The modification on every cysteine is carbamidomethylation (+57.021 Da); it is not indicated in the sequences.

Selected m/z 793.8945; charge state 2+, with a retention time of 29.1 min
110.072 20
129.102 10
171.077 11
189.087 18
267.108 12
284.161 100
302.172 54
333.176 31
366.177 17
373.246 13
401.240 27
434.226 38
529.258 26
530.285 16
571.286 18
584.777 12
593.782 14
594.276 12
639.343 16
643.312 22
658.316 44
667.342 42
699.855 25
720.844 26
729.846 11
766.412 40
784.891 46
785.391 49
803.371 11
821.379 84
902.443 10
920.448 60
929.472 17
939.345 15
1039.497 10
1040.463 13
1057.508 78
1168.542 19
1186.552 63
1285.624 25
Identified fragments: 333.176 [y3], 434.226 [y4], 571.286 [y5], 658.316 [y6], 821.379 [y7], 920.448 [y8], 1057.508 [y9], 529.258 [y9 2+], 1186.552 [y10], 593.782 [y10 2+], 1285.624 [y11], 643.312 [y11 2+], 699.855 [y12 2+], 189.087 [b2], 302.172 [b3], 401.240 [b4], 530.285 [b5], 667.342 [b6], 766.412 [b7], 929.472 [b8], 720.844 [b13 2+], 129.102 [y1-H2O], 803.371 [y7-H2O], 902.443 [y8-H2O], 1039.497 [y9-H2O], 1168.542 [y10-H2O], 584.777 [y10-H2O 2+], 171.077 [b2-H2O], 284.161 [b3-H2O], 373.246 [a4], 639.343 [a6], 784.891 [precursor-H2O 2+], 267.108 [internal EH], 366.177 [internal VEH], 110.072 [immonium H], 785.391 [precursor-H2O 2+ 13C]
Top hit: STLVEHVYSHTGEK - near certain
Precursor mass error: +0.5 ppm | Share of listed intensity explained: 96% | Protein: Zinc finger protein 764 (ZNF764, Q96H86) | Location: 188-201 | Taxon: Homo sapiens | Order not shown by the fragments: S1-T2, G12-E13

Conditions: This one is from Homo sapiens. Digest: trypsin. Note that fragmentation was by HCD.